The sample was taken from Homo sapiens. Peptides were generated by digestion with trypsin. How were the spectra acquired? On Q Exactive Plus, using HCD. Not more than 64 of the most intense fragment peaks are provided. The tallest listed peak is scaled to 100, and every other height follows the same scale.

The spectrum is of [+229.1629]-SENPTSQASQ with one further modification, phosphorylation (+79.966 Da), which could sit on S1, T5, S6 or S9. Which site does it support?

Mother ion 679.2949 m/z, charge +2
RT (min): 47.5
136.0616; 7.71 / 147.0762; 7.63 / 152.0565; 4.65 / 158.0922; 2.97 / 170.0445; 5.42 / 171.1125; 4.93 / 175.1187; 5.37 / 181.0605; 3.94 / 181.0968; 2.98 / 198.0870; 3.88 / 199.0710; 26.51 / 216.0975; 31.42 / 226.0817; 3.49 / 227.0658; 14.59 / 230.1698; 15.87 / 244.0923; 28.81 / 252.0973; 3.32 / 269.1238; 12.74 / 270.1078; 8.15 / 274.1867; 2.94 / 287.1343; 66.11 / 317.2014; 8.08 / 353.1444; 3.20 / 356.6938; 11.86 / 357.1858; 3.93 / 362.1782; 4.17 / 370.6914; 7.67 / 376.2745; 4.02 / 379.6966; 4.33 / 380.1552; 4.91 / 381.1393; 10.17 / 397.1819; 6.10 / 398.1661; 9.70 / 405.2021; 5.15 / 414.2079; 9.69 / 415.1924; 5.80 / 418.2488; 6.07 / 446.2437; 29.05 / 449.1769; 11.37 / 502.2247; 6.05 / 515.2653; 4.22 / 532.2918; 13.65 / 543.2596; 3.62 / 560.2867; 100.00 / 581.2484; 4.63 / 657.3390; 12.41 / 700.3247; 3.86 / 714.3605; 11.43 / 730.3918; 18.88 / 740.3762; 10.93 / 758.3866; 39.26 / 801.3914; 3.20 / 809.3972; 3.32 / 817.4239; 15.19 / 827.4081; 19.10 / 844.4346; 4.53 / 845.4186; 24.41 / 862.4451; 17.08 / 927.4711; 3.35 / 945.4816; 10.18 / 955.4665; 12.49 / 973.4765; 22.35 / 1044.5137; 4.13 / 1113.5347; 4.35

The modification is located at S9, i.e. [+229.1629]-SENPTSQAS[+79.9663]Q. Ion evidence (b6 at 845.4186, b7 at 973.4765 and b8 at 1044.5137) fits S9, not S6. A fit to b5 at 758.3866, b6 at 845.4186 and b7 at 973.4765 is obtained with S9 and not with T5. Placement on S9 fits b2 at 446.2437, b3 at 560.2867 and b5 at 758.3866; placement on S1 does not.

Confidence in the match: secure, 99%
What each peak is:
147.0762	y1
216.0975	y2-H3PO4
226.0817	internal EN-H2O
230.1698	whole tag
244.0923	internal EN
287.1343	y3-H3PO4
317.2014	b1
415.1924	y4-H3PO4
418.2488	a2
446.2437	b2
502.2247	y5-H3PO4
532.2918	a3
543.2596	b3-NH3
560.2867	b3
657.3390	b4
700.3247	y7-H3PO4
730.3918	a5
740.3762	b5-H2O
758.3866	b5
817.4239	a6
827.4081	b6-H2O
845.4186	b6
945.4816	a7
955.4665	b7-H2O
973.4765	b7
1044.5137	b8
1113.5347	b9-H3PO4